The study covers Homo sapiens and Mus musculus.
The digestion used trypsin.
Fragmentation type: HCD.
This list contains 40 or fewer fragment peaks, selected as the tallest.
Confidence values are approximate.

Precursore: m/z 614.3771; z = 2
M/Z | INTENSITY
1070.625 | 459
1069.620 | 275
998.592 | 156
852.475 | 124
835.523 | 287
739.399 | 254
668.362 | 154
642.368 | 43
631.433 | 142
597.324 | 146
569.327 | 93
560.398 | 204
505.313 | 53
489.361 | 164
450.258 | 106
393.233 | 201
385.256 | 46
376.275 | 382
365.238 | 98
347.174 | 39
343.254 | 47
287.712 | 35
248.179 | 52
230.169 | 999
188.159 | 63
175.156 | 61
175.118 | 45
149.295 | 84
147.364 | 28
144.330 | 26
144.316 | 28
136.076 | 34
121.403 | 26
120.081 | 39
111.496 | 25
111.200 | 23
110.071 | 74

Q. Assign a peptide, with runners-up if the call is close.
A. (tmt)-YGFAALK(tmt)
Estimated probability: 0.99

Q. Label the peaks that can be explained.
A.
120.081 → immonium F
136.076 → immonium Y
230.169 → intact tag
347.174 → internal-GFAA
365.238 → a1
376.275 → y1
393.233 → b1
450.258 → b2
489.361 → y2
560.398 → y3
569.327 → a3
597.324 → b3
631.433 → y4
668.362 → b4
739.399 → b5
835.523 → y6
852.475 → b6

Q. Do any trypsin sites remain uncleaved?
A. No site was missed.

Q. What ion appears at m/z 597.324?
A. It is b3 at m/z 597.324: the first 3 residues (YGF), charge 1+.